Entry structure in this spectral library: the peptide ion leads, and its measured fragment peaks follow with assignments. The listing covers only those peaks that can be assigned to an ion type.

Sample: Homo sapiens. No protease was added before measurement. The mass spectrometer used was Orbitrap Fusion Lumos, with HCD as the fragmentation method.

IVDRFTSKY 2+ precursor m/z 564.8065
120.080(19) imm(F)
136.076(75) imm(Y)
182.081(48) y(1)
185.165(74) a(2)
213.160(22) b(2)
310.177(28) y(2)
474.268(11) b(8)^2+
508.262(20) y(8)^2+
556.295(32) parent-NH3^2+
704.408(12) a(6)
732.405(54) b(6)
791.439(18) a(7)
801.426(39) y(6)
819.436(100) b(7)
899.428(15) y(7)-NH3
916.452(63) y(7)
947.531(56) b(8)
1015.521(42) y(8)
Est. probability: 99%

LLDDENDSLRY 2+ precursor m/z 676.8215
136.076(4) imm(Y)
182.081(1) y(1)
183.113(1) int(SL-H2O)
185.055(1) int(DS-H2O)
199.181(52) a(2)
201.123(2) int(SL)
203.066(2) int(DS)
227.176(14) b(2)
229.118(3) int(LD)
231.061(1) int(DD)
321.156(1) y(2)-NH3
338.182(4) y(2)
342.203(5) b(3)
344.145(2) int(LDD)
360.106(1) int(DDE)
451.267(2) y(3)
457.230(2) b(4)
538.299(13) y(4)
653.325(6) y(5)
767.368(18) y(6)
878.400(3) y(7)-H2O
879.387(2) y(7)-NH3
896.412(18) y(7)
1011.438(26) y(8)
1108.450(6) y(9)-H2O
1109.446(6) y(9)-NH3
1126.464(100) y(9)
1222.533(3) y(10)-NH3
1239.550(12) y(10)
Est. probability: 99%

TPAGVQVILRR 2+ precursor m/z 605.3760
171.112(17) a(2)
175.119(46) y(1)
199.107(16) b(2)
226.118(26) int(PAG)
426.234(16) b(5)
427.273(9) y(3)-NH3
470.807(12) y(8)^2+
546.338(14) y(10)-NH3^2+
554.852(42) y(10)^2+
596.370(55) parent-H2O^2+
596.864(100) parent-NH3^2+
767.491(27) y(6)-NH3
784.516(15) y(6)
923.579(14) y(8)-NH3
940.602(11) y(8)
994.619(12) y(9)-NH3
1011.648(11) y(9)
1035.630(26) b(10)
Est. probability: 99%

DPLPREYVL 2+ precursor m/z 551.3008
132.102(17) y(1)
136.076(16) imm(Y)
183.149(5) int(PL-CO)
185.092(14) a(2)
211.144(3) int(PL)
213.087(21) b(2)
231.170(5) y(2)
308.161(3) b(3)-H2O
326.171(10) b(3)
436.219(4) b(7)^2+
546.268(3) int(PREY)
593.342(3) int(PLPRE)
645.337(7) int(PREYV)
708.369(4) b(6)
756.404(15) int(PLPREY)
776.431(100) y(6)
843.435(4) a(7)
853.422(2) b(7)-H2O
871.431(25) b(7)
889.514(17) y(7)
942.506(7) a(8)
970.499(14) b(8)
Est. probability: 99%

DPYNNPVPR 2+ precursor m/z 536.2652
136.076(39) imm(Y)
175.119(7) y(1)
185.092(29) a(2)
213.087(23) b(2)
233.128(11) int(PY-CO)
255.145(8) y(2)-NH3
261.124(6) int(PY)
272.172(41) y(2)
278.114(6) int(YN)
358.140(7) b(3)-H2O
371.240(6) y(3)
375.166(5) int(PYN)
376.150(14) b(3)
468.293(100) y(4)
470.237(7) y(8)-NH3^2+
472.183(4) b(4)-H2O
473.164(4) b(4)-NH3
478.751(18) y(8)^2+
489.206(5) int(PYNN)
490.192(9) b(4)
527.751(19) parent-NH3^2+
565.309(6) y(5)-NH3
582.336(50) y(5)
587.210(10) b(5)-NH3
604.237(14) b(5)
679.352(8) y(6)-NH3
696.379(87) y(6)
800.359(3) b(7)
842.418(7) y(7)-NH3
859.443(55) y(7)
Est. probability: 99%